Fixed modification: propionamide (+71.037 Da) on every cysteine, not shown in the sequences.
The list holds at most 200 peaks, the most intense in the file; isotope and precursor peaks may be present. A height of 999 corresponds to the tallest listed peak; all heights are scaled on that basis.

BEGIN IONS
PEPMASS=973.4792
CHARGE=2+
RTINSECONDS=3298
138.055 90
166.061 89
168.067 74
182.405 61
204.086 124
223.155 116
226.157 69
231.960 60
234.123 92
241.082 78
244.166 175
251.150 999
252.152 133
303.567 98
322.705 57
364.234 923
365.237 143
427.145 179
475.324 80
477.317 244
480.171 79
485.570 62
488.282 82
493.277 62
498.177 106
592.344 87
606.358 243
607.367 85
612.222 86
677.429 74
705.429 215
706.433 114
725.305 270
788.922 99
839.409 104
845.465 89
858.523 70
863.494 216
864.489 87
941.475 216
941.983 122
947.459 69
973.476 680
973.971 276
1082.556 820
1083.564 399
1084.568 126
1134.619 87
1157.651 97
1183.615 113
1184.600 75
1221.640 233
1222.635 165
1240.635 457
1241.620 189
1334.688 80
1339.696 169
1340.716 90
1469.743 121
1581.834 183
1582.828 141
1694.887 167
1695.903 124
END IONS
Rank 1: [Gln->pyro-Glu]-QEEGANLSM[Oxidation]EALQASLKK (confidence 0.90)
Modified residues: cyclisation to pyroglutamate on the N-terminus and oxidation on M9; Precursor error: -1.2 ppm; Intensity explained: 25%; Bonds covered: 8 of 17; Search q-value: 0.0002; Protein match: Solute carrier family 22 member 6 (SLC22A6, Q864Z3); Protein positions: 298-315; Species: Bos taurus
Peak assignments: 241.082 [b2], 427.145 [b4], 475.324 [y4], 480.171 [b5-H2O], 498.177 [b5], 612.222 [b6], 725.305 [b7], 788.922 [y15 2+], 941.475 [p-CH4SO 2+], 941.983 [p-CH4SO 2+ iso1], 973.476 [p 2+], 973.971 [p 2+ iso1], 1134.619 [y10], 1157.651 [y11-CH4SO], 1221.640 [y11], 1222.635 [y11 iso1]
Likely co-fragmented peptide: LHIIEVGTPPTGNQPFPK [z=2] - 244.166 [y2], 251.150 [b2], 364.234 [b3], 477.317 [b4], 488.282 [y4], 606.358 [b5], 705.429 [b6], 863.494 [b8], 1082.556 [y10], 1183.615 [y11], 1240.635 [y12], 1339.696 [y13], 1581.834 [y15]

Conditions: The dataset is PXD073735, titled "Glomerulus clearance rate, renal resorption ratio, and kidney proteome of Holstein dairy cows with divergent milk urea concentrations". The specimen is from Bos taurus. Recorded for this sample: strain: German Holstein; material: kidney cortex and medulla; medium: total mixed ration, 15% crude protein. The sample was digested using trypsin. The experiment used Q Exactive HF as its mass spectrometer.